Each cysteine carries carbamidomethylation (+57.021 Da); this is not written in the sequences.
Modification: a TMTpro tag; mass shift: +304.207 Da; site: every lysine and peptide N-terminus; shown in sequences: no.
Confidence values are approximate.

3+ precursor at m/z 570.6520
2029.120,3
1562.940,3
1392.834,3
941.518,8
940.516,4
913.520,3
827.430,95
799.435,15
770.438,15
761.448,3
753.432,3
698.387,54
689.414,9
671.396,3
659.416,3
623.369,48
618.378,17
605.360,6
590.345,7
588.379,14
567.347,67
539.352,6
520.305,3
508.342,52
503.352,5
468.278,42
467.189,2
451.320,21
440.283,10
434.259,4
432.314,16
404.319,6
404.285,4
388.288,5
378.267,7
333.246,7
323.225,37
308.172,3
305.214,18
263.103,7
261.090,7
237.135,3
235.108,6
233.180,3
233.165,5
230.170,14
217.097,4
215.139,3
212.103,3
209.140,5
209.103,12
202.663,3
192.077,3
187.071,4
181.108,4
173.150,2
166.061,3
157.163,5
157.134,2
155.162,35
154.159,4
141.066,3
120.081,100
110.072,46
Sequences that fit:
1. YVMELFDGK | very high, 99%
Molecular formula: C67[13C]14H126N12[15N]4O21S; Calculated monoisotopic mass: 1708.9355 Da; Precursor error: -0.8 ppm; Bond coverage: 8 of 8; Source protein: Myomesin-1 (MYOM1, P52179); Location: 1529-1537; Taxon: Homo sapiens
Interpreted peaks:
451.320  y1
508.342  y2
623.369  y3
770.438  y4
468.278  b1
567.347  b2
698.387  b3
827.430  b4
940.516  b5
605.360  y3-H2O
440.283  a1
539.352  a2
799.435  a4
235.108  internal-FD-CO
261.090  internal-ME
263.103  internal-FD
120.081  immonium F
305.214  cleaved tag

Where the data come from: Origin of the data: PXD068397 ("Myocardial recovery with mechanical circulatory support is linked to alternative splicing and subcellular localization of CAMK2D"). The sample material stems from Homo sapiens. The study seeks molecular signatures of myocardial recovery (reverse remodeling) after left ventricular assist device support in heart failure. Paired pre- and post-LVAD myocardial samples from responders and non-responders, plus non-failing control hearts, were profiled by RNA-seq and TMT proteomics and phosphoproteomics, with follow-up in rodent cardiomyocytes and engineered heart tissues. Heart tissue reduced/alkylated (TCEP, chloroacetamide), SP3 Lys-C/trypsin digestion, TiO2 then Fe-NTA phosphopeptide enrichment, TMTpro labelling, high-pH reversed-phase fractionation into 12 fractions, nanoLC C18 on Q Exactive HF-X, DDA top15 HCD. The proteins underwent trypsin digestion. Acquisition was done on Q Exactive HF-X. Fragment m/z values are singly charged equivalents where a charge could be assigned, and as recorded otherwise.